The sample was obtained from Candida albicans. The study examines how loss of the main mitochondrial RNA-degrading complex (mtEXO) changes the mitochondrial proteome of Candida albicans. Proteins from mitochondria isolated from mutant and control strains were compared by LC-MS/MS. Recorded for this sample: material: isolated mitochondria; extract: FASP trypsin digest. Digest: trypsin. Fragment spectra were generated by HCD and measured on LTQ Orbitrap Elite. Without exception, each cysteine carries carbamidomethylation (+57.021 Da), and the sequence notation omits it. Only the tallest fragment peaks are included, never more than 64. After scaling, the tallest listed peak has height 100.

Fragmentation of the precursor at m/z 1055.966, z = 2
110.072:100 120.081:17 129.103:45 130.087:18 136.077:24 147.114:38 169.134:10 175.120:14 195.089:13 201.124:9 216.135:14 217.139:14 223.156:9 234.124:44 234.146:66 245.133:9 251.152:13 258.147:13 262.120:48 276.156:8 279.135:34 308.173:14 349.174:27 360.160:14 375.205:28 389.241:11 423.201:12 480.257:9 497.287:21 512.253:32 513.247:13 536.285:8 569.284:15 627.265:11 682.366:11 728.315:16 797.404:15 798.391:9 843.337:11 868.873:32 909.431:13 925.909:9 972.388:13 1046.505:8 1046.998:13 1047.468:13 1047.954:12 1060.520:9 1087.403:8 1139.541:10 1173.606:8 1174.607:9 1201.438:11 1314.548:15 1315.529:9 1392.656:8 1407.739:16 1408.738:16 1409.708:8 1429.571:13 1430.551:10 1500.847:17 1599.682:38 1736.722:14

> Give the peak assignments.
110.072 [imm H]; 120.081 [imm F]; 129.103 [y1-H2O]; 130.087 [y1-NH3]; 136.077 [imm Y]; 147.114 [y1]; 195.089 [int HG]; 216.135 [y2-H2O]; 223.156 [int LH-CO]; 234.124 [a2]; 234.146 [y2]; 251.152 [int LH]; 262.120 [b2]; 308.173 [int LHG]; 349.174 [y3]; 375.205 [b3]; 423.201 [int HGLD]; 569.284 [b5]; 627.265 [y5]; 682.366 [b6]; 728.315 [y6]; 797.404 [b7]; 843.337 [y7]; 868.873 [y15++]; 972.388 [y8]; 1047.468 [p-NH3++]; 1087.403 [y9]; 1139.541 [b10]; 1201.438 [y10]; 1314.548 [y11]; 1429.571 [y12]; 1599.682 [b14]; 1736.722 [y15]

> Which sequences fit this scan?
NFLHGLDLNDEDTDYDSK (99%)

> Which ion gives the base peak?
m/z 110.072 is labelled imm H, which refers to the immonium ion of histidine.

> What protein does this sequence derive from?
Protein transport protein SSO2 (SSO2, Q59YF0), residues 66 to 83.